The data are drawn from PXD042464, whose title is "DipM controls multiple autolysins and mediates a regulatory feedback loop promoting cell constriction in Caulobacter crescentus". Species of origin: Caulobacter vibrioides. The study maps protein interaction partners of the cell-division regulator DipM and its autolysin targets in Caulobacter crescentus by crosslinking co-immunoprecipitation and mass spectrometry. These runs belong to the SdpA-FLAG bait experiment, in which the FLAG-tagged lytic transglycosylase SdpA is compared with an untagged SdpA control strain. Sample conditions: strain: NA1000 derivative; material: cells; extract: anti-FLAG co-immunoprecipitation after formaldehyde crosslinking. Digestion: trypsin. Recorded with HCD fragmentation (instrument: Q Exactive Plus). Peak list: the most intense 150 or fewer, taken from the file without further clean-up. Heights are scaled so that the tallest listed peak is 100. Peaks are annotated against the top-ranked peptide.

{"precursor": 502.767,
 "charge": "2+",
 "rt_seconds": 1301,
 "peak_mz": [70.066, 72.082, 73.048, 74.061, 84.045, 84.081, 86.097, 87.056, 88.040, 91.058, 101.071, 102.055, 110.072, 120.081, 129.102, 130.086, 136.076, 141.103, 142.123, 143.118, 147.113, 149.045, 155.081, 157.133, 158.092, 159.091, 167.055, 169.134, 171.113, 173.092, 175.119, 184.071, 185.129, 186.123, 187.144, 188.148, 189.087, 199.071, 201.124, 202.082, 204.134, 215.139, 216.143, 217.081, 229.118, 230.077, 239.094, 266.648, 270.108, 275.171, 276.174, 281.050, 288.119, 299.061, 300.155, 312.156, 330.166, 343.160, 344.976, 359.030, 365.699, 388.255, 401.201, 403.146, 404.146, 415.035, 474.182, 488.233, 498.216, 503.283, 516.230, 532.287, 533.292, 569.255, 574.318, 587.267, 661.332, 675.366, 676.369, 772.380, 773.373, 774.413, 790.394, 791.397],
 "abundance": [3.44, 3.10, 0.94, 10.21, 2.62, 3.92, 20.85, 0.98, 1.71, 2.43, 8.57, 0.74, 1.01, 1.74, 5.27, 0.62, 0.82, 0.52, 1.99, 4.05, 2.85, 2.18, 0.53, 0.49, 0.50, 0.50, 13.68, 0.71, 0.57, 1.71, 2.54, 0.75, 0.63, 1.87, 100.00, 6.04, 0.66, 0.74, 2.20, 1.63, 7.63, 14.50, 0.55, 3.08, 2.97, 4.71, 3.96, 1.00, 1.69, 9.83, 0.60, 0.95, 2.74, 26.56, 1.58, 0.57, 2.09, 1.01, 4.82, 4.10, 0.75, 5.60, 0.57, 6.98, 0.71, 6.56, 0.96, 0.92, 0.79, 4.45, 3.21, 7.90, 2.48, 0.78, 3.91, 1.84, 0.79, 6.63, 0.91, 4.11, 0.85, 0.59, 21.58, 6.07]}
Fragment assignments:
147.113 y1 +K
204.134 y2 +G
275.171 y3 +A
388.255 y4 +L
574.318 y6 +AD
675.366 y7 +T
790.394 y8 +D
215.139 b2 +TL
330.166 b3 +D
129.102 y1-H2O
130.086 y1-NH3
186.123 y2-H2O
772.380 y8-H2O
773.373 y8-NH3
312.156 b3-H2O
74.061 a1
187.144 a2
155.081 internal TA-H2O
157.133 internal LA-CO
173.092 internal TA
185.129 internal LA
189.087 internal DT-CO
199.071 internal DT-H2O
201.124 internal LD-CO
217.081 internal DT
229.118 internal LD
270.108 internal DTA-H2O
288.119 internal DTA
300.155 internal ADL
401.201 internal LDTA
403.146 internal DTAD
84.081 imm K-NH3
86.097 imm L/I
88.040 imm D
188.148 a2 13C
216.143 b2 13C
276.174 y3 13C
404.146 internal DTAD 13C
676.369 y7 13C
791.397 y8 13C
Proposed sequence: TLDTADLAGK
Confidence: 0.99
Other possibilities: none
Molecular formula: C42H73N11O17 | Calculated monoisotopic mass: 1003.5186 Da | Matched intensity: 66% | Backbone bonds with an ion: 7 of 9 | Protein match: Phosphoglycerate kinase (pgk, B8H4J9) | Location: 5-14 | Organism: Caulobacter vibrioides | Observed mass: 1003.519 Da | Order not shown by the fragments: T1-L2, A5-D6